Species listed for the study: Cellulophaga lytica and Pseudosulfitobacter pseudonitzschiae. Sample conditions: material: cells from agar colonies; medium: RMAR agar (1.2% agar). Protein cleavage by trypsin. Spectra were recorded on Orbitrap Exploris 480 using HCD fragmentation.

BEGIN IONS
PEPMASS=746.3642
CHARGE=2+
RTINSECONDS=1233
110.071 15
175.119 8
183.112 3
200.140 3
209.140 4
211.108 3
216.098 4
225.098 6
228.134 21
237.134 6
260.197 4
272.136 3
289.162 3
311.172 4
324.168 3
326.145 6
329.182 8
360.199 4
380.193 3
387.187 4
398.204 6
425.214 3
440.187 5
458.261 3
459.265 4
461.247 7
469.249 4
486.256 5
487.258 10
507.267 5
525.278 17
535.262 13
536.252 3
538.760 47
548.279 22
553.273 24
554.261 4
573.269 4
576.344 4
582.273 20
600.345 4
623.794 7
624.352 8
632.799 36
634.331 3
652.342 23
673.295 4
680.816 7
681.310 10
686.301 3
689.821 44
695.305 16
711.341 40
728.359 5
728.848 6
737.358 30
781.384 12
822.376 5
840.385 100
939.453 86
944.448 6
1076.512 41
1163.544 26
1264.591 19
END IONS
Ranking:
#1 INTSHVEYSTANR: confident
Mods: none
Elemental formula: C62H98N20O23
Precursor mass error: +1.7 ppm
Explained intensity: 88%
Bonds covered: 12 of 12
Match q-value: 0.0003
Protein's organism: Cellulophaga lytica
Measured neutral mass: 1490.714 Da
Specificity: one end was not made by the enzyme
Marked peaks: 110.071 -> imm H, 175.119 -> y1, 200.140 -> a2, 209.140 -> internal-HV-CO, 211.108 -> b2-NH3, 216.098 -> internal-NT, 225.098 -> internal-SH, 228.134 -> b2, 237.134 -> internal-HV, 272.136 -> y2-NH3, 289.162 -> y2, 311.172 -> b3-H2O, 324.168 -> internal-SHV, 326.145 -> internal-TSH, 329.182 -> b3, 360.199 -> y3, 398.204 -> b4-H2O, 425.214 -> internal-TSHV, 440.187 -> internal-NTSH, 461.247 -> y4, 525.278 -> a5, 535.262 -> b5-H2O, 538.760 -> y9²⁺, 548.279 -> y5, 553.273 -> b5, 573.269 -> y10-H2O²⁺, 582.273 -> y10²⁺, 623.794 -> y11-H2O²⁺, 632.799 -> y11²⁺, 634.331 -> b6-H2O, 652.342 -> b6, 680.816 -> y12-H2O²⁺, 681.310 -> y12-NH3²⁺, 689.821 -> y12²⁺, 711.341 -> y6, 737.358 -> precursor-H2O²⁺, 781.384 -> b7, 822.376 -> y7-H2O, 840.385 -> y7, 939.453 -> y8, 944.448 -> b8, 1076.512 -> y9, 1163.544 -> y10, 1264.591 -> y11